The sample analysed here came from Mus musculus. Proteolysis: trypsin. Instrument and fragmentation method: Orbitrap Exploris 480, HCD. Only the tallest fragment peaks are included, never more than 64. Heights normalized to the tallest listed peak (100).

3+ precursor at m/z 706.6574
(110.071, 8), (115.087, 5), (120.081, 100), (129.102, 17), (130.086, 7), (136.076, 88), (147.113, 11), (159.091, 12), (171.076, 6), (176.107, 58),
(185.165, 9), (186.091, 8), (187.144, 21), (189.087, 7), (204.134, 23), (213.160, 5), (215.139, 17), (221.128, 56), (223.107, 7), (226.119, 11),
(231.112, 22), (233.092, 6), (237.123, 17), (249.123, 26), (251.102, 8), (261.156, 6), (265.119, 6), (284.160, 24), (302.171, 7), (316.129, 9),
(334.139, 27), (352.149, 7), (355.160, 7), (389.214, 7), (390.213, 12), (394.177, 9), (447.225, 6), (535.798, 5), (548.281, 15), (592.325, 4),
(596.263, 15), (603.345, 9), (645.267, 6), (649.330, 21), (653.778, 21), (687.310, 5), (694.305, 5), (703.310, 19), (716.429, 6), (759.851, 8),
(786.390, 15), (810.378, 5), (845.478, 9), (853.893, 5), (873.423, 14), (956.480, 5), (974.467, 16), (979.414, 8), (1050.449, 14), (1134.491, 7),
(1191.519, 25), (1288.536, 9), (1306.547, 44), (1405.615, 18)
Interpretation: FTYSTLVDGC[Carbamidomethyl]TSHTGTWGK - confident
PTMs: carbamidomethylation on C10; Formula: C93H136N24O31S; Precursor error: -1.0 ppm; Intensity explained: 82%; Cleavages seen: 16 of 18; Species: Mus musculus; Neutral mass: 2116.950 Da
Ion assignments: 110.071 (H immonium) | 120.081 (F immonium) | 129.102 (y1-H2O) | 130.086 (y1-NH3) | 136.076 (Y immonium) | 147.113 (y1) | 159.091 (W immonium) | 171.076 (internal ST-H2O) | 185.165 (internal LV-CO) | 187.144 (internal TL-CO) | 189.087 (internal ST) | 204.134 (y2) | 213.160 (internal LV) | 215.139 (internal TL) | 221.128 (a2) | 223.107 (internal YS-CO) | 231.112 (b2-H2O) | 233.092 (internal YS-H2O) | 237.123 (internal TY-CO) | 249.123 (b2) | 251.102 (internal YS) | 265.119 (internal TY) | 284.160 (internal STL-H2O) | 302.171 (internal STL) | 334.139 (internal TYS-H2O) | 352.149 (internal TYS) | 390.213 (y3) | 394.177 (b3-H2O) | 548.281 (y5) | 596.263 (y11++) | 645.267 (y12-NH3++) | 649.330 (y6) | 653.778 (y12++) | 694.305 (y13-H2O++) | 703.310 (y13++) | 759.851 (y14++) | 786.390 (y7) | 810.378 (y15++) | 853.893 (y16++) | 873.423 (y8) | 974.467 (y9) | 1134.491 (y10) | 1191.519 (y11) | 1288.536 (y12-H2O) | 1306.547 (y12) | 1405.615 (y13)